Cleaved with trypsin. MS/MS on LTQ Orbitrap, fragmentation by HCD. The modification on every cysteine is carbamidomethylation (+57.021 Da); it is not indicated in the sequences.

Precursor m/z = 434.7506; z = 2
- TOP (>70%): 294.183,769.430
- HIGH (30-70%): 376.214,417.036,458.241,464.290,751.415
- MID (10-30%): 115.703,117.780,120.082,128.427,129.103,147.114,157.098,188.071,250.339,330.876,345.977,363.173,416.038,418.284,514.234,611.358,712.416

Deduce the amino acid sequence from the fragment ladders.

Neutral mass 867.487 Da (precursor m/z 434.7506, 2+).

y ions in order from the C-terminus, measured from water plus a proton (19.018):
y1 147.114: +128.096 = K
y2 294.183: +147.069 = F
y4 464.290: +170.107 = a gap that could be A + V, or G + L/I
y5 611.358: +147.068 = F
y6 712.416: +101.058 = T
y7 769.430: +57.014 = G
Gap from the last y ion to MH+: 99.06 = V

Sequence with mass gaps: VGTF{170.107}FK.

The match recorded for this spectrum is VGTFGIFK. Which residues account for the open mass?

170.107 = GI (calculated 170.106)
The whole peptide comes to 867.485 Da, against 867.487 measured.

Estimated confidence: near certain
Fragment matches: immonium F 120.082 | a2+ 129.103 | y1+ 147.114 | b2+ 157.098 | y2+ 294.183 | y7-H2O++ 376.214 | y4+ 464.290 | y5+ 611.358 | y6+ 712.416 | y7-H2O+ 751.415 | y7+ 769.430